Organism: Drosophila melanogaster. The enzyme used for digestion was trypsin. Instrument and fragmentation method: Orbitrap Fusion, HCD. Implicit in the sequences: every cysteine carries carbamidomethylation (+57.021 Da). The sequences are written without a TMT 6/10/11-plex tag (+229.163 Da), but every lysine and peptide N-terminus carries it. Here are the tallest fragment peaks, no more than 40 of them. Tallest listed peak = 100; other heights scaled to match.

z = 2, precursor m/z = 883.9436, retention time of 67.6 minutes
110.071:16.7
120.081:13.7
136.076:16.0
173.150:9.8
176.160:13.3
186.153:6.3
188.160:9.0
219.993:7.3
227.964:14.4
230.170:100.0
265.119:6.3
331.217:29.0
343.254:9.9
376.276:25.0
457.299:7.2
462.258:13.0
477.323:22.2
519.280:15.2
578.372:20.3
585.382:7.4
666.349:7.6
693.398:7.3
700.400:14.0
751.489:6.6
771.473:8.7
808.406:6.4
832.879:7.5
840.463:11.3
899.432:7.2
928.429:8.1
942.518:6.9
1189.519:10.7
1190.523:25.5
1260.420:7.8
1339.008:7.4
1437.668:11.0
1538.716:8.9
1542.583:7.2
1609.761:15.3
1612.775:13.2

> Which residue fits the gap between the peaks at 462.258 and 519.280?
Peak-to-peak difference 57.022; matches glycine (G), residue mass 57.021.

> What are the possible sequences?
TMGFCTFDTTK
Confidence in the match: confident, 99%

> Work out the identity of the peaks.
376.276 y1; 477.323 y2; 578.372 y3; 693.398 y4; 840.463 y5; 331.217 b1; 462.258 b2; 519.280 b3; 666.349 b4; 1189.519 b8; 120.081 immonium F; 230.170 intact tag

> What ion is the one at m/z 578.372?
Assignment for m/z 578.372: y3, i.e. the last 3 residues (TTK), charge 1+.

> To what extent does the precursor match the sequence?
Error -3.3 ppm vs. calculated m/z 883.9465.

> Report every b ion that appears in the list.
b1, b2, b3, b4 and b8.